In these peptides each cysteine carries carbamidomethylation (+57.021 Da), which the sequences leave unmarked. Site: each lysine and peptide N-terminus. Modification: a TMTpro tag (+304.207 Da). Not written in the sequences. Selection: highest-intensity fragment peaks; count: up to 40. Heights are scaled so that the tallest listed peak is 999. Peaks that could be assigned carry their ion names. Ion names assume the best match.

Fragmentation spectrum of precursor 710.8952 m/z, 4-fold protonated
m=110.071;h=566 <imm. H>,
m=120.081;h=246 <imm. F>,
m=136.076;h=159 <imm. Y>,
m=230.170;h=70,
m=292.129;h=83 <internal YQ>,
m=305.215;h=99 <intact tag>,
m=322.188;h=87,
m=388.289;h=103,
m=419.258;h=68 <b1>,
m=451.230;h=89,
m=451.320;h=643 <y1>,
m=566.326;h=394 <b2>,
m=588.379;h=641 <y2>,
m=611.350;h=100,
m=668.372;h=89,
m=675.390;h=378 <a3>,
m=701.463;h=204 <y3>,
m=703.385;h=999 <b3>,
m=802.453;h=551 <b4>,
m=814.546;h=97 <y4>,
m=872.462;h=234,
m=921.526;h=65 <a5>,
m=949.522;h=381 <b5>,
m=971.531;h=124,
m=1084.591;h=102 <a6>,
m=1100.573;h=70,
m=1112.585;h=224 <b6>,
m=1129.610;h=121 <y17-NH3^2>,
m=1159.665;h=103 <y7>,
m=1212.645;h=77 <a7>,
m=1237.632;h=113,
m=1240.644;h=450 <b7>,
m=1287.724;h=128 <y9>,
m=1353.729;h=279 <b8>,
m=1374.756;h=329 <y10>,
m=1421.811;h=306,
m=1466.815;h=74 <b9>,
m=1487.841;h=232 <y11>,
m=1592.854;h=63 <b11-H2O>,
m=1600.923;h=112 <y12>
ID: NFHVFYQLLSGASEELLHK
Assignment confidence: 99%
Lower-ranked matches: none
Modifications: only the fixed ones
Elemental formula: C120[13C]14H204N28[15N]4O35
Bond coverage: 15 of 18

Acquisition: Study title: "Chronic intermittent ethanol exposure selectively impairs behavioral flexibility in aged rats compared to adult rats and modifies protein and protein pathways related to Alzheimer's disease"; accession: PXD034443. Sample organism: Rattus norvegicus. The sample: material: hippocampus; time: young adult (8 weeks old at start); tmt mix: ethanol gavage and water gavage rats; fraction: 22. The peptides result from digestion with trypsin. MS used: Q Exactive HF.